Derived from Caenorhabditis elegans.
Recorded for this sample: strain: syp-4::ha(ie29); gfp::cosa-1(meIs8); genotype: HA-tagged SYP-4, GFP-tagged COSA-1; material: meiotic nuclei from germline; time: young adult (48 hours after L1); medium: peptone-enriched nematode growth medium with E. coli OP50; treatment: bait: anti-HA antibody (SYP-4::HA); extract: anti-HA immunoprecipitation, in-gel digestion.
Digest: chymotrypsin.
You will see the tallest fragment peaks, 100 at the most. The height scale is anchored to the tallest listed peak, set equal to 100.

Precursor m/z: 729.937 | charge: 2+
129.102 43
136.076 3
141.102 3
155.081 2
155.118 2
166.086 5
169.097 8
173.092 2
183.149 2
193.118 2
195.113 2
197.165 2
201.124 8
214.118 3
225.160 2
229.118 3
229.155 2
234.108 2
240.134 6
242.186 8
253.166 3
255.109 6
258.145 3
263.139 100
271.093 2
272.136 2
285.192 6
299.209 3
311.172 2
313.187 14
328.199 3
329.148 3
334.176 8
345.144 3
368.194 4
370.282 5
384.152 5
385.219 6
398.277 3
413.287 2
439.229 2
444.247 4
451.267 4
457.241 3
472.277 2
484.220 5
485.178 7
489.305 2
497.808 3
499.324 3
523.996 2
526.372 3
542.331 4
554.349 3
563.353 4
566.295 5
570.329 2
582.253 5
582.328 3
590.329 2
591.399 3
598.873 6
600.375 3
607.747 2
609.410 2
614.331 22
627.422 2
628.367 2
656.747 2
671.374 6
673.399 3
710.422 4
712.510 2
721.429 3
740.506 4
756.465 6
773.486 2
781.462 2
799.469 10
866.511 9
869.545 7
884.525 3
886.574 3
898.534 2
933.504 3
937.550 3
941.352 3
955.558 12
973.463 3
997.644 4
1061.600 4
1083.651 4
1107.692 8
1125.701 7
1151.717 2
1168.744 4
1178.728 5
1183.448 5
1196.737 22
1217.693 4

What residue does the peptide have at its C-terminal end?
Phenylalanine, written F.

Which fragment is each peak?
166.086: y(1) +F
263.139: y(2) +P
334.176: y(3) +A
590.329: y(5) +KQ
933.504: y(8) +TIE
1061.600: y(9) +K
1217.693: y(11) +GV
673.399: y(12)++ +K
242.186: b(2) +IK
299.209: b(3) +G
398.277: b(4) +V
526.372: b(5) +K
627.422: b(6) +T
740.506: b(7) +I
869.545: b(8) +E
997.644: b(9) +K
499.324: b(9)++
1125.701: b(10) +Q
563.353: b(10)++
1196.737: b(11) +A
598.873: b(11)++
225.160: b(2)-NH3
609.410: b(6)-H2O
1107.692: b(10)-H2O
554.349: b(10)-H2O++
1178.728: b(11)-H2O
370.282: a(4)
712.510: a(7)
1168.744: a(11)
721.429: p-NH3++
141.102: int(AP-CO)
169.097: int(AP)
240.134: int(EK-H2O)
258.145: int(EK)
285.192: int(KGV)
328.199: int(KQA)
413.287: int(KGVK)
457.241: int(EKQA)
472.277: int(KTIE)

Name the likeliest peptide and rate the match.
1. IKGVKTIEKQAPF, confident, 99%

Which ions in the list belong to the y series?
y1, y2, y3, y5, y8, y9, y11 and y12.

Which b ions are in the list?
b2, b3, b4, b5, b6, b7, b8, b9, b10 and b11.

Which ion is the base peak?
m/z 263.139 represents y(2), namely the last 2 residues (PF), charge 1+.

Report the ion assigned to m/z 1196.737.
Assignment for m/z 1196.737: b(11), i.e. the first 11 residues (IKGVKTIEKQA), charge 1+.